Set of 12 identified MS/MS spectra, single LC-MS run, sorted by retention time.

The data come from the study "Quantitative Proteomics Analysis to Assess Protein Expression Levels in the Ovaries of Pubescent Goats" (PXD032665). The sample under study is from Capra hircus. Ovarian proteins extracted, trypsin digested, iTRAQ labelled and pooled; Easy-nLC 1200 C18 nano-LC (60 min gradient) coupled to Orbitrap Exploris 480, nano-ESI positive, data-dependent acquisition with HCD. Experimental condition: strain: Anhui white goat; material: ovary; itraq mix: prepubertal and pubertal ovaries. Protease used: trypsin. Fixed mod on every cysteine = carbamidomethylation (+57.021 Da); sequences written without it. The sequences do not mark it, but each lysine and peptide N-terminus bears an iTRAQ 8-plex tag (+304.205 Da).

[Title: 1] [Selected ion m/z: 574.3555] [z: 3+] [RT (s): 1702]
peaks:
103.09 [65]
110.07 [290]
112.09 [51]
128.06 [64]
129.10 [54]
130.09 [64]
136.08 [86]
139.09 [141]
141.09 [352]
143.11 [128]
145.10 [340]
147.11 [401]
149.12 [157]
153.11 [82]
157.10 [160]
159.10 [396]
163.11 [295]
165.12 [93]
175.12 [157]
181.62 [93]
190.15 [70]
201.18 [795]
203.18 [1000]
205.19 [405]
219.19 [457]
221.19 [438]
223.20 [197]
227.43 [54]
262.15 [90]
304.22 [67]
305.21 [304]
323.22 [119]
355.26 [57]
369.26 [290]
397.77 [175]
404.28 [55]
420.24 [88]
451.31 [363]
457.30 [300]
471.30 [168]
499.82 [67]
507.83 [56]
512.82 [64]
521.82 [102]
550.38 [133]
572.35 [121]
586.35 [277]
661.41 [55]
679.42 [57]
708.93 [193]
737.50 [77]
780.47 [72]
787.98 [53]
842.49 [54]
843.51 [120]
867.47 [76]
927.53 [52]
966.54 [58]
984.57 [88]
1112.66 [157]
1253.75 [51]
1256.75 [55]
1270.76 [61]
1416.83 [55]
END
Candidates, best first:
- KGFTEVK 90%
Theoretical neutral mass: 1720.0651 Da
Mass error: -11.9 ppm
Measured neutral mass: 1720.045 Da
Identified fragments:
- 451.31: y1
- 550.38: y2
- 679.42: y3
- 780.47: y4
- 927.53: y5
- 984.57: y6
- 737.50: b1
- 369.26: b1²⁺
- 397.77: b2²⁺
- 471.30: b3²⁺
- 521.82: b4²⁺
- 586.35: b5²⁺
- 1270.76: b6
- 661.41: y3-H2O
- 966.54: y6-H2O
- 512.82: b4-H2O²⁺
- 1253.75: b6-NH3
- 305.21: intact tag

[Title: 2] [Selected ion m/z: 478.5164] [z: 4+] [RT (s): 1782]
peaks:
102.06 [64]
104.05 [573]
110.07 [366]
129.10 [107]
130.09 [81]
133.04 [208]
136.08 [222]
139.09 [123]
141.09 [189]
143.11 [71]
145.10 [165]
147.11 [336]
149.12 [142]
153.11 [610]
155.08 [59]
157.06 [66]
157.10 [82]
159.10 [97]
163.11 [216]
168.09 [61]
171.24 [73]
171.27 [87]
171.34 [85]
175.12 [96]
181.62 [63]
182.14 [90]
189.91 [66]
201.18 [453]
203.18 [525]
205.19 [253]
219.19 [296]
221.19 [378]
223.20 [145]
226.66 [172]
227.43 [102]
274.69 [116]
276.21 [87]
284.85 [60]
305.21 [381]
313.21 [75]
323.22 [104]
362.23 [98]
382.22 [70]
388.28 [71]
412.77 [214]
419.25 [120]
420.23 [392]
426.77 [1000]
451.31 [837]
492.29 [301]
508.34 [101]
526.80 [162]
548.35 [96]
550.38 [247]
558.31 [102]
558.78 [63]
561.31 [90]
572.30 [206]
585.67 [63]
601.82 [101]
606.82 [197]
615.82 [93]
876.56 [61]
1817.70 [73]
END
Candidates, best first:
- DKMCSMVK 99%
Theoretical neutral mass: 1910.0556 Da
Mass error: -10.0 ppm
Measured neutral mass: 1910.036 Da
Identified fragments:
- 451.31: y1
- 550.38: y2
- 420.23: b1
- 426.77: b2²⁺
- 492.29: b3²⁺
- 572.30: b4²⁺
- 615.82: b5²⁺
- 606.82: b5-H2O²⁺
- 104.05: imm(M)
- 133.04: imm(C(cam))
- 305.21: intact tag

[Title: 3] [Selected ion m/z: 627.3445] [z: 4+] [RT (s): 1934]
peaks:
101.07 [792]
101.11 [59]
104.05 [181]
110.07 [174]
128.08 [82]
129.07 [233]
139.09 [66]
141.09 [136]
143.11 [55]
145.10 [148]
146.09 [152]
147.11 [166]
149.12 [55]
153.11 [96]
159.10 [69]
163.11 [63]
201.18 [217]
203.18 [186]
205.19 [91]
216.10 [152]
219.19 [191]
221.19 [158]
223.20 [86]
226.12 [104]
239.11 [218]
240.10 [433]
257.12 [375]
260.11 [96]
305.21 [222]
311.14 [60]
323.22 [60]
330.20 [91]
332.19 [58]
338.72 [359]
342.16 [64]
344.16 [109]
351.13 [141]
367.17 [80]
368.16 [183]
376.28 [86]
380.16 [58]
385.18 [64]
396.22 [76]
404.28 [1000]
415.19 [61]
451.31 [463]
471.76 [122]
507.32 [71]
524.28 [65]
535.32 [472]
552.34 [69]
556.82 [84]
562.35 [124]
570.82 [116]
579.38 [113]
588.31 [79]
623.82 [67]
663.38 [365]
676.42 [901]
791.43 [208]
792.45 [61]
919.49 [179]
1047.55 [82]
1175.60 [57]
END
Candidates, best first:
- VMQQQQQASQQQLPQK 99%
Theoretical neutral mass: 2505.3583 Da
Mass error: -3.8 ppm
Measured neutral mass: 2505.349 Da
Identified fragments:
- 451.31: y1
- 579.38: y2
- 676.42: y3
- 338.72: y3²⁺
- 404.28: b1
- 535.32: b2
- 663.38: b3
- 791.43: b4
- 919.49: b5
- 1047.55: b6
- 1175.60: b7
- 562.35: y2-NH3
- 330.20: y3-NH3²⁺
- 376.28: a1
- 507.32: a2
- 216.10: int(SQ)
- 226.12: int(PQ)
- 257.12: int(QQ)
- 260.11: int(MQ)
- 385.18: int(QQQ)
- 415.19: int(QQAS)
- 101.07: imm(Q)
- 104.05: imm(M)
- 305.21: intact tag

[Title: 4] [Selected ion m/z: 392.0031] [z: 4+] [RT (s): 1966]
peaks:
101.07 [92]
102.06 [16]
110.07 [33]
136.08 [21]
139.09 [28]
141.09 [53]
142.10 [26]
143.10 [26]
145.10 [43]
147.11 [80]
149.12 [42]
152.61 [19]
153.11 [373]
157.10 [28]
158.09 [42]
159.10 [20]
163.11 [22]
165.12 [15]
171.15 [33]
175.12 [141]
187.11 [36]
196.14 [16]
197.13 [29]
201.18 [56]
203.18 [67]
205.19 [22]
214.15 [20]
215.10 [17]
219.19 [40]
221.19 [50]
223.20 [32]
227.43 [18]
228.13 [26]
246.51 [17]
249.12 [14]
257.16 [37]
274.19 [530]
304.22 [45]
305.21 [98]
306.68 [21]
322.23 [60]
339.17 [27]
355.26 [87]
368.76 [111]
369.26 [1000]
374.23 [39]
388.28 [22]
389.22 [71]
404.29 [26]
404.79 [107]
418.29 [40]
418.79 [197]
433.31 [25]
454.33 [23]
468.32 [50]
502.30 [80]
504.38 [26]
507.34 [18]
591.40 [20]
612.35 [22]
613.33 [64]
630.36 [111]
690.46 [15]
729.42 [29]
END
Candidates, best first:
- KVVQLDVR 99%
Theoretical neutral mass: 1563.9922 Da
Mass error: -5.7 ppm
Measured neutral mass: 1563.983 Da
Identified fragments:
- 175.12: y1
- 274.19: y2
- 389.22: y3
- 502.30: y4
- 630.36: y5
- 729.42: y6
- 369.26: b1²⁺
- 418.79: b2²⁺
- 468.32: b3²⁺
- 158.09: y1-NH3
- 257.16: y2-NH3
- 612.35: y5-H2O
- 613.33: y5-NH3
- 306.68: y5-H2O²⁺
- 187.11: int(DV-CO)
- 215.10: int(DV)
- 228.13: int(VQ)
- 101.07: imm(Q)

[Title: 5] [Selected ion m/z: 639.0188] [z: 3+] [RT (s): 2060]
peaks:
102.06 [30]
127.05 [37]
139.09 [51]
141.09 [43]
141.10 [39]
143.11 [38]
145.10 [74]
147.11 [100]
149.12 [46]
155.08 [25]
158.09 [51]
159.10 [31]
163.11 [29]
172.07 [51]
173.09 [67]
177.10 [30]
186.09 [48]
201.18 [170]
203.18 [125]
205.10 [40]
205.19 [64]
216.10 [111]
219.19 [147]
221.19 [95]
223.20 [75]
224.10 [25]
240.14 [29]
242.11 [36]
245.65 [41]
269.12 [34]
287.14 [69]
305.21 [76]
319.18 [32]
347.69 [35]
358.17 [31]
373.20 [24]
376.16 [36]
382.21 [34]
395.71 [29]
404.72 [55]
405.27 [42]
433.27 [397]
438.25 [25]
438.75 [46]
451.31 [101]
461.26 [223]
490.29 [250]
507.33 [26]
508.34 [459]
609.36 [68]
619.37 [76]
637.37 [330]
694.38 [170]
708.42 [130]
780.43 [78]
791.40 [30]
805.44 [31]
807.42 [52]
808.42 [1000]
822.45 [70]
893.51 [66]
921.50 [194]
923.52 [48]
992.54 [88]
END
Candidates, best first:
- QGFGNIATNAEGK 99%
Theoretical neutral mass: 1914.0420 Da
Mass error: -3.9 ppm
Measured neutral mass: 1914.035 Da
Identified fragments:
- 451.31: y1
- 508.34: y2
- 708.42: y4
- 822.45: y5
- 433.27: b1
- 490.29: b2
- 694.38: b4
- 808.42: b5
- 921.50: b6
- 992.54: b7
- 619.37: y3-H2O
- 805.44: y5-NH3
- 791.40: b5-NH3
- 405.27: a1
- 609.36: a3
- 780.43: a5
- 893.51: a6
- 155.08: int(AT-H2O)
- 158.09: int(NA-CO)
- 172.07: int(GN)
- 173.09: int(AT)
- 177.10: int(GF-CO)
- 186.09: int(NA)
- 205.10: int(GF)
- 216.10: int(TN)
- 269.12: int(ATN-H2O)
- 287.14: int(ATN)
- 358.17: int(ATNA)
- 376.16: int(GFGN)
- 102.06: imm(E)
- 305.21: intact tag

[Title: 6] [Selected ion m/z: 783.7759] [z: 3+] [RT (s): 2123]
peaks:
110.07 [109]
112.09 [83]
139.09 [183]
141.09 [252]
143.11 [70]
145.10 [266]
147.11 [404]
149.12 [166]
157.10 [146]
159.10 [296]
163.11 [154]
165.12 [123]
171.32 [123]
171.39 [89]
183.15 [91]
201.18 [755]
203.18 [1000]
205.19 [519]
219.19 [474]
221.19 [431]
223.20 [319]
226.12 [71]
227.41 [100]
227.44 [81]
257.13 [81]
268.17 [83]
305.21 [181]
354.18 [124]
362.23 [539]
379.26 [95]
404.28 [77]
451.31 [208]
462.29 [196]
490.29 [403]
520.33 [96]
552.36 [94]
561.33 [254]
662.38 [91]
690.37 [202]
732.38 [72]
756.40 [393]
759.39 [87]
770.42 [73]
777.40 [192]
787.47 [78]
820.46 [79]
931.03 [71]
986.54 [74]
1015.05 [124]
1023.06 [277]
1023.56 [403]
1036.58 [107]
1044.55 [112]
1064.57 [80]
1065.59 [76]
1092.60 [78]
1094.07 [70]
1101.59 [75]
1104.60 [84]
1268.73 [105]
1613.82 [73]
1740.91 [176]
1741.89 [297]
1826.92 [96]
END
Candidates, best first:
- GQAESPLGIRPQQMTK 99%
Theoretical neutral mass: 2348.3096 Da
Mass error: -1.6 ppm
Measured neutral mass: 2348.306 Da
Identified fragments:
- 451.31: y1
- 552.36: y2
- 362.23: b1
- 490.29: b2
- 561.33: b3
- 690.37: b4
- 777.40: b5
- 1044.55: b8
- 759.39: b5-H2O
- 462.29: a2
- 112.09: imm(R-NH3)
- 305.21: intact tag

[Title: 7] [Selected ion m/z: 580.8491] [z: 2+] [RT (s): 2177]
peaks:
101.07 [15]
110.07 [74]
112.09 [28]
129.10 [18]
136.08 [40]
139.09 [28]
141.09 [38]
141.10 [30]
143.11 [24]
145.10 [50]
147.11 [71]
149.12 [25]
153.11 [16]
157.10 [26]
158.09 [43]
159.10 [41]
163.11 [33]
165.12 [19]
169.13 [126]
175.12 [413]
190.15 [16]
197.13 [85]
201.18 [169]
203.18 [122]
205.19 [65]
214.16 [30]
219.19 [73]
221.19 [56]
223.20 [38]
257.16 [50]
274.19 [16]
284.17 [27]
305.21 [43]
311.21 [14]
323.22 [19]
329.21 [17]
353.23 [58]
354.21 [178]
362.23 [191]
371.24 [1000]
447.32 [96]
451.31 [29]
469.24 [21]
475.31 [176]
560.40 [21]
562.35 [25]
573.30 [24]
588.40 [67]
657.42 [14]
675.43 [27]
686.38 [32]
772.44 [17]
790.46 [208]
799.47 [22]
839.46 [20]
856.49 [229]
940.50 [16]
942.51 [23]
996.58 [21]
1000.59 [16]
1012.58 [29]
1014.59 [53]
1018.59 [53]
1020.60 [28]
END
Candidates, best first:
- GLLSDPVR 99%
Theoretical neutral mass: 1159.6868 Da
Mass error: -2.7 ppm
Measured neutral mass: 1159.684 Da
Identified fragments:
- 175.12: y1
- 274.19: y2
- 371.24: y3
- 573.30: y5
- 686.38: y6
- 799.47: y7
- 362.23: b1
- 475.31: b2
- 588.40: b3
- 675.43: b4
- 790.46: b5
- 158.09: y1-NH3
- 257.16: y2-NH3
- 353.23: y3-H2O
- 354.21: y3-NH3
- 469.24: y4-NH3
- 657.42: b4-H2O
- 772.44: b5-H2O
- 447.32: a2
- 560.40: a3
- 169.13: int(PV-CO)
- 197.13: int(PV)
- 112.09: imm(R-NH3)

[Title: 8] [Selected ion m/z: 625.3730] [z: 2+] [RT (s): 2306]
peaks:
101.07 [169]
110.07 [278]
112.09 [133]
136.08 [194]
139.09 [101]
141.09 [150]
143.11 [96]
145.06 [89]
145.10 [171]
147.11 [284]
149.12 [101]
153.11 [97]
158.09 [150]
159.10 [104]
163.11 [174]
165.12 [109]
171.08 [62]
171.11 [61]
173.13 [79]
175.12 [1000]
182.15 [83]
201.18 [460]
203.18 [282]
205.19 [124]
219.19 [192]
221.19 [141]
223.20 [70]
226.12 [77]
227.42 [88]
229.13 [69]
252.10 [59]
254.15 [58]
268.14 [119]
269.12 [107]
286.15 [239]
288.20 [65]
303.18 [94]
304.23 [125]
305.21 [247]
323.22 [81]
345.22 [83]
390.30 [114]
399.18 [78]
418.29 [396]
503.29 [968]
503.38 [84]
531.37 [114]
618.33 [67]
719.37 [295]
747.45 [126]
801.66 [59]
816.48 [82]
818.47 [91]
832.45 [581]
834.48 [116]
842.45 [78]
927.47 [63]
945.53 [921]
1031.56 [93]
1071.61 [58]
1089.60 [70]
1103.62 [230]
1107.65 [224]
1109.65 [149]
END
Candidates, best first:
- ILTDSIQR 99%
Theoretical neutral mass: 1248.7345 Da
Mass error: -2.4 ppm
Measured neutral mass: 1248.731 Da
Identified fragments:
- 175.12: y1
- 303.18: y2
- 503.29: y4
- 618.33: y5
- 719.37: y6
- 832.45: y7
- 418.29: b1
- 531.37: b2
- 747.45: b4
- 834.48: b5
- 158.09: y1-NH3
- 286.15: y2-NH3
- 816.48: b5-H2O
- 390.30: a1
- 503.38: a2
- 101.07: imm(Q)
- 112.09: imm(R-NH3)
- 305.21: intact tag

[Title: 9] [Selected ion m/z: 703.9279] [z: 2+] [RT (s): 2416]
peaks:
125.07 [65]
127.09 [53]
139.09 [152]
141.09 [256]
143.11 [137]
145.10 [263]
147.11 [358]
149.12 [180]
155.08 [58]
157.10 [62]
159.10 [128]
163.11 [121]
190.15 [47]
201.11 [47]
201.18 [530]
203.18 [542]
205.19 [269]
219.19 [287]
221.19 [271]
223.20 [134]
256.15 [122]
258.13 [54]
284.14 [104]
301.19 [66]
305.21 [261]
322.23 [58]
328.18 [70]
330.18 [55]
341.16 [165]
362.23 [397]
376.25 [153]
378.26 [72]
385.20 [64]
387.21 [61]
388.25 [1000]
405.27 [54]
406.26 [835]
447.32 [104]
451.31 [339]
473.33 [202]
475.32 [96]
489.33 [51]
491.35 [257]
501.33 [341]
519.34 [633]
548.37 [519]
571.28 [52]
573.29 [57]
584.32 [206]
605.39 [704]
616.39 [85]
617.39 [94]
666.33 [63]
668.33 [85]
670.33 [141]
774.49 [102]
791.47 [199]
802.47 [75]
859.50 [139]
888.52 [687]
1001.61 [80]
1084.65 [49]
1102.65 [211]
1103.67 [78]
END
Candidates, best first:
- TLPWGPK 99%
Theoretical neutral mass: 1405.8543 Da
Mass error: -9.3 ppm
Measured neutral mass: 1405.841 Da
Identified fragments:
- 451.31: y1
- 548.37: y2
- 605.39: y3
- 791.47: y4
- 888.52: y5
- 1001.61: y6
- 406.26: b1
- 519.34: b2
- 616.39: b3
- 802.47: b4
- 859.50: b5
- 501.33: b2-H2O
- 378.26: a1
- 491.35: a2
- 341.16: int(PWG)
- 305.21: intact tag

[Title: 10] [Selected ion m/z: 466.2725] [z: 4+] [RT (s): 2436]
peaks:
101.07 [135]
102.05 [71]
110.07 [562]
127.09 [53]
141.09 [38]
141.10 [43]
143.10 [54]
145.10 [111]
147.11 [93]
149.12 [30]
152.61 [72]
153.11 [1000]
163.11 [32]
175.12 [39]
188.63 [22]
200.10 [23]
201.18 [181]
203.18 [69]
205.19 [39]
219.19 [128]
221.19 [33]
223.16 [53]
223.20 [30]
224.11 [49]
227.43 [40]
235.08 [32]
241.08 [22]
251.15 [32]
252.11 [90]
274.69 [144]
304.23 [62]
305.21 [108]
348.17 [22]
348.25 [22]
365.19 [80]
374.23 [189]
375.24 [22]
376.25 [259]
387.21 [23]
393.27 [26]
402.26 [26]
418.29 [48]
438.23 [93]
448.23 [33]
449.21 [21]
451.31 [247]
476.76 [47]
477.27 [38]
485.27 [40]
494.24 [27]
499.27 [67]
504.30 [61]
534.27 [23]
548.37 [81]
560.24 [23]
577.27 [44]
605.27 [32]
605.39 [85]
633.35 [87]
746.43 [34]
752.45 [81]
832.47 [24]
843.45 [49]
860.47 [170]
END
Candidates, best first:
- AQEINHLFGPK 99%
Theoretical neutral mass: 1861.0671 Da
Mass error: -3.3 ppm
Measured neutral mass: 1861.061 Da
Identified fragments:
- 451.31: y1
- 548.37: y2
- 274.69: y2²⁺
- 605.39: y3
- 752.45: y4
- 376.25: b1
- 504.30: b2
- 633.35: b3
- 746.43: b4
- 860.47: b5
- 499.27: b6²⁺
- 843.45: b5-NH3
- 348.25: a1
- 832.47: a5
- 365.19: int(INH)
- 101.07: imm(Q)
- 102.05: imm(E)
- 110.07: imm(H)

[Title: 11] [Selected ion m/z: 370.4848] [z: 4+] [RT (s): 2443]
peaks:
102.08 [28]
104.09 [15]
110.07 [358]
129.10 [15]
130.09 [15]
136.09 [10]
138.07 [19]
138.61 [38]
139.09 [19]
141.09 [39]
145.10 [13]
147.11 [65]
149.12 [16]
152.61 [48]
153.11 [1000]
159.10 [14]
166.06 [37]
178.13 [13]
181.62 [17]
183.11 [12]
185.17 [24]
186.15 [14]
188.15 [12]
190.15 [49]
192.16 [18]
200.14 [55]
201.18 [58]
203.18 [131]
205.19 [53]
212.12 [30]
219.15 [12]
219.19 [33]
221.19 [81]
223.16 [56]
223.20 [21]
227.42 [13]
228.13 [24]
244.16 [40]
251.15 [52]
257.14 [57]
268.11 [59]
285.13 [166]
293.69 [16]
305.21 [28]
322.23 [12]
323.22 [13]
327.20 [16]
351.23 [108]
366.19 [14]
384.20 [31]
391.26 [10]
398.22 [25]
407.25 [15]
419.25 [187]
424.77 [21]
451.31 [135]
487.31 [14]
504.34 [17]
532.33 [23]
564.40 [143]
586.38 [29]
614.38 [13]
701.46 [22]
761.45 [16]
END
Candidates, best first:
- NLVFHLK 99%
Theoretical neutral mass: 1477.9230 Da
Mass error: -8.7 ppm
Measured neutral mass: 1477.910 Da
Identified fragments:
- 451.31: y1
- 564.40: y2
- 701.46: y3
- 351.23: y3²⁺
- 424.77: y4²⁺
- 419.25: b1
- 532.33: b2
- 614.38: b3-NH3
- 391.26: a1
- 504.34: a2
- 384.20: int(VFH)
- 110.07: imm(H)
- 305.21: intact tag

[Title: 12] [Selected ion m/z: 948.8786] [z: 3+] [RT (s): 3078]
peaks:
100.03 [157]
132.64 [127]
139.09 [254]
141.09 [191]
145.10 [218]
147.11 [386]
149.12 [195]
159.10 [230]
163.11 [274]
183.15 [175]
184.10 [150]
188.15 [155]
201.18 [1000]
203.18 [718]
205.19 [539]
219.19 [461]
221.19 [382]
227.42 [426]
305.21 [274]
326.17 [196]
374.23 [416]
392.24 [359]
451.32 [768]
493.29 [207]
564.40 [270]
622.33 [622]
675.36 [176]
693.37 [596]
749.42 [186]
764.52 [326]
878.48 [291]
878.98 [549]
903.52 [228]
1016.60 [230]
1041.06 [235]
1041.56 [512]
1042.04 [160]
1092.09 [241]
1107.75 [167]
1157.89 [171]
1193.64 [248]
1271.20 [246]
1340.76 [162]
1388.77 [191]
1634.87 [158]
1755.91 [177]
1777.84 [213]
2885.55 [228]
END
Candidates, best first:
- STEAPLIIRPDSGNPLDTVLK 99%
Theoretical neutral mass: 2843.6218 Da
Mass error: -2.7 ppm
Measured neutral mass: 2843.614 Da
Identified fragments:
- 451.32: y1
- 564.40: y2
- 764.52: y4
- 392.24: b1
- 493.29: b2
- 622.33: b3
- 693.37: b4
- 903.52: b6
- 1016.60: b7
- 749.42: b11²⁺
- 878.48: b14²⁺
- 1041.06: b17²⁺
- 675.36: b4-H2O
- 305.21: intact tag
- 878.98: b14²⁺ isotope
- 1041.56: b17²⁺ isotope